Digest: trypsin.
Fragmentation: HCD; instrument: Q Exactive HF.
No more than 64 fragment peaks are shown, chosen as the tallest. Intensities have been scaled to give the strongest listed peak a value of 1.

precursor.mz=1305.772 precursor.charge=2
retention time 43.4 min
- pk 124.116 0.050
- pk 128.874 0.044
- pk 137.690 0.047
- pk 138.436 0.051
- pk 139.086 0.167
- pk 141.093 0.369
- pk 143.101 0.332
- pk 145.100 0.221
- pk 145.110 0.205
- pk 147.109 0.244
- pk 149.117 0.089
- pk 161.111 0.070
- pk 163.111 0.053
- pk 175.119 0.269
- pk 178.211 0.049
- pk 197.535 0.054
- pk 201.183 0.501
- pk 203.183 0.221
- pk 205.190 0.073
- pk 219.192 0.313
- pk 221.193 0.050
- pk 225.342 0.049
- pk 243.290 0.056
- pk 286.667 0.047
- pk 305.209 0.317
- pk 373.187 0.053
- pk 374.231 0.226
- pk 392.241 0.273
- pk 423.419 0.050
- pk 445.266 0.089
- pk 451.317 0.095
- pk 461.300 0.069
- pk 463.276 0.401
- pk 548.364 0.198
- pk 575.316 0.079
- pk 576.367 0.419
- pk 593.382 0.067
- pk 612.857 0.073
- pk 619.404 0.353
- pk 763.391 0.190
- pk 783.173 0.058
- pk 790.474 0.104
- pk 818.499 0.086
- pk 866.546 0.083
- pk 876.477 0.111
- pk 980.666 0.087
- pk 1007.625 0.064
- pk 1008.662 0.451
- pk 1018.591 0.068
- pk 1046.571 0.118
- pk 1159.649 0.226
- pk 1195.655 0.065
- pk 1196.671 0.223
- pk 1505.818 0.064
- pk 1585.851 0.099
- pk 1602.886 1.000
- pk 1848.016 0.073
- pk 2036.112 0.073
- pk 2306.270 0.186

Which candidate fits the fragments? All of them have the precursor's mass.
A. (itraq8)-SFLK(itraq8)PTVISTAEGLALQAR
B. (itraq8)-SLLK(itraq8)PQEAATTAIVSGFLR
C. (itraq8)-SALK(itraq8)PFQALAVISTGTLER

C: (itraq8)-SALK(itraq8)PFQALAVISTGTLER. Matched fragment ions of the b and y series: 2 for A, 2 for B and 13 for C.

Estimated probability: 0.99
Annotated peaks:
1602.886	y15
1008.662	b4
576.367	b3
463.276	b2
305.209	tag ion
392.241	b1
175.119	y1
1159.649	y11
548.364	a3
763.391	y7
1046.571	y10
876.477	y8
1585.851	y15-NH3
445.266	b2-H2O
980.666	a4
818.499	b10 2+
575.316	y5
1505.818	y14
373.187	internal-PFQ